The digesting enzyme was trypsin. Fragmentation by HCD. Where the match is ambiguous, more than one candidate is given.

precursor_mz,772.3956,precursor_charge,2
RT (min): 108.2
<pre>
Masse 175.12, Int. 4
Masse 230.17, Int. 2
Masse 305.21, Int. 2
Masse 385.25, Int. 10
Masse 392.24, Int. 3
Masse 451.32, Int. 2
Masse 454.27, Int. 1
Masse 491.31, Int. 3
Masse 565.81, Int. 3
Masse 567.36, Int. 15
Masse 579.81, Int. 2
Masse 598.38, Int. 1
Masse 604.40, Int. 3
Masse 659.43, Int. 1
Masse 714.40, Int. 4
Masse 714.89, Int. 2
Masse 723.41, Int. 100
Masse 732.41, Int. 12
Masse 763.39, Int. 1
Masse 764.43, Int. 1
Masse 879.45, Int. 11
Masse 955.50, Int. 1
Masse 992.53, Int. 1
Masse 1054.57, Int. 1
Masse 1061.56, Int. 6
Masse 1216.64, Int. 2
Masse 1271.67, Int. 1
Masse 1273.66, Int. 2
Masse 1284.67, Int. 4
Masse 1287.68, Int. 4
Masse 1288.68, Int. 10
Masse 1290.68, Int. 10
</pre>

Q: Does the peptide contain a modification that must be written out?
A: Yes, this peptide has a TMTpro tag on the N-terminus, carbamidomethylation on C4 and phosphorylation on S7.

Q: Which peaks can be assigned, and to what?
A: 175.12: y1; 385.25: y3; 392.24: b1; 491.31: b2; 604.40: b3; 764.43: b4; 879.45: b5; 992.53: b6; 454.27: y4-H3PO4; 567.36: y5-H3PO4; 955.50: y8-H3PO4; 1054.57: y9-H3PO4; 1061.56: b7-H3PO4; 723.41: parent-H3PO4^2+; 763.39: parent-H2O^2+; 305.21: intact tag

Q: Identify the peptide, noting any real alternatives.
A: [+304.2071]-SVIC[+57.0215]DIS[+79.9663]PLR (prob. 99%)